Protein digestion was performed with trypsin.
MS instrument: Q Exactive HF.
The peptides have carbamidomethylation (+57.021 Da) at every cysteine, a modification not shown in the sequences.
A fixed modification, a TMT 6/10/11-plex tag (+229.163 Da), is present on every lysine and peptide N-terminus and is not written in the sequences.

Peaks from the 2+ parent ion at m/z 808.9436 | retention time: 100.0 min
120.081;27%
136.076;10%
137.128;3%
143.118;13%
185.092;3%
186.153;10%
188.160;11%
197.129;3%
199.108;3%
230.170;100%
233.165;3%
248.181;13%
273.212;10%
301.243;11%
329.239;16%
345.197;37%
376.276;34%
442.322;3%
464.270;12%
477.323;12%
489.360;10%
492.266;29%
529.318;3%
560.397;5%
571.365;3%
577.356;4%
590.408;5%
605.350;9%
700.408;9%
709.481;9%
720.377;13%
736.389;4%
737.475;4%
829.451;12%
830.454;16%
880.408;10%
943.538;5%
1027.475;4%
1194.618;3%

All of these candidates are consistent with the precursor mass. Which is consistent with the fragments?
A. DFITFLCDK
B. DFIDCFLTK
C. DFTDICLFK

B fits best. The counts of b and y ions that match are 4 for A, 10 for B and 3 for C.

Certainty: 99%
What each peak is:
- y1, 376.276
- y2, 477.323
- y3, 590.408
- y4, 737.475
- b1, 345.197
- b2, 492.266
- b3, 605.350
- b4, 720.377
- b5, 880.408
- b6, 1027.475
- a2, 464.270
- a3, 577.356
- immonium F, 120.081
- whole tag, 230.170
Probably mixed in: VLEEELLALK (2+), giving b2 442.322, y2 489.360, y3 560.397, b3 571.365, b4 700.408, b5 829.451